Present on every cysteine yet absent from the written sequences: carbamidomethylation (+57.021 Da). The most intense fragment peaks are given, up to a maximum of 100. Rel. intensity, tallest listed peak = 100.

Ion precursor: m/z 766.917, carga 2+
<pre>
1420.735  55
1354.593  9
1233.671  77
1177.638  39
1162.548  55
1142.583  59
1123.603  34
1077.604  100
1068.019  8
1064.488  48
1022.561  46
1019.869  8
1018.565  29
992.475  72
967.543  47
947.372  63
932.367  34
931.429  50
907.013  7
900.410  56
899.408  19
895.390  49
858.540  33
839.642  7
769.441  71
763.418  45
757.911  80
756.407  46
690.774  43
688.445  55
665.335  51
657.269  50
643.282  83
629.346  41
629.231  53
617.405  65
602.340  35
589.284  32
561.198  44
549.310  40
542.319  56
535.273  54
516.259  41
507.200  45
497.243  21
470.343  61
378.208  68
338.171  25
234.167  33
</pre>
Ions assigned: 470.343 = y4, 497.243 = b6-H2O, 617.405 = y5, 657.269 = b7-H2O, 688.445 = y6, 757.911 = p-H2O^2+, 858.540 = y8, 1018.565 = y9, 1233.671 = y12
Leading candidate: LGEGTGCAVAFPILK
Match probability: 90%
Elemental formula: C69H113N17O20S
Theoretical neutral mass: 1531.8069 Da
Backbone bonds with an ion: 6 of 14
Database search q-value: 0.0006
Source protein: Nicotinate-nucleotide--dimethylbenzimidazole phosphoribosyltransferase (cobT, A0A1M5KGD9)
Location: 525-539
Organism: Flavobacterium johnsoniae
Observed mass: 1531.819 Da
Residues the ladder does not order: L1-E3, G4-G6, A8-V9, P12-K15

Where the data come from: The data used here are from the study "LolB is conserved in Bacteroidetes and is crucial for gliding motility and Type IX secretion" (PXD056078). Sample species: Flavobacterium johnsoniae. The digestion used trypsin. MS/MS acquired on timsTOF Pro.